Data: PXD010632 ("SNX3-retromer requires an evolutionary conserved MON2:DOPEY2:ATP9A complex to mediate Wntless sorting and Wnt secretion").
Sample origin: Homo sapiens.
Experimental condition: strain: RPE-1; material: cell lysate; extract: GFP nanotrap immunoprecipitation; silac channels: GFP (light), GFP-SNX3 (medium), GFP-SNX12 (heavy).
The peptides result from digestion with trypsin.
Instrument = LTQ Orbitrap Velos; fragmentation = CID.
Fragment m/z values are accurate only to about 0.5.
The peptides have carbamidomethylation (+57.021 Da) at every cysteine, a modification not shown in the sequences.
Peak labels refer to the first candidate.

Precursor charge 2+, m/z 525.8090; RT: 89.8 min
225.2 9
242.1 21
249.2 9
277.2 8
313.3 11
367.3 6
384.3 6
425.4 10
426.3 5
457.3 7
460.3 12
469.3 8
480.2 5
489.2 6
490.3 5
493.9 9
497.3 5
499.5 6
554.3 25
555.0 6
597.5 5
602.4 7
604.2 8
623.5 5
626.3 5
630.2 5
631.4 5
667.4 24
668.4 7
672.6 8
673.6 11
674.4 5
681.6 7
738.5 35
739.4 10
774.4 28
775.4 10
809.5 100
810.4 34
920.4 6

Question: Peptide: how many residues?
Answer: It contains 9 residues.

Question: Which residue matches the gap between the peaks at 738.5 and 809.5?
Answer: They sit 71.0 apart, and that matches alanine (A) (residue mass 71.0).

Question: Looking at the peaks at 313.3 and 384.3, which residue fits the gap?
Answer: Measured gap 71.0 versus residue mass 71.0: a match to alanine (A).

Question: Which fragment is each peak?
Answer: 425.4: y3 +MLR[+6.0201] | 554.3: y4 +E | 667.4: y5 +L | 738.5: y6 +A | 809.5: y7 +A | 242.1: b2 +LQ | 313.3: b3 +A | 384.3: b4 +A | 497.3: b5 +L | 626.3: b6 +E | 277.2: y2-NH3 | 920.4: y8-NH3 | 460.3: y8-H2O^2 | 225.2: b2-NH3 | 367.3: b4-NH3 | 480.2: b5-NH3 | 668.4: y5 isotope | 810.4: y7 isotope

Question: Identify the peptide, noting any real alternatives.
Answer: LQAALEMLR[+6.0201]
Estimated confidence: 99%
Lower-ranked matches: -

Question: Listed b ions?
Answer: b2, b3, b4, b5 and b6.

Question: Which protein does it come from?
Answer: Tripartite motif-containing protein 5 (TRIM5, Q9C035), residues 142 to 150.

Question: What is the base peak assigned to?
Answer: The identity of the m/z 809.5 peak is y7: the last 7 residues (AALEMLR), charge 1+.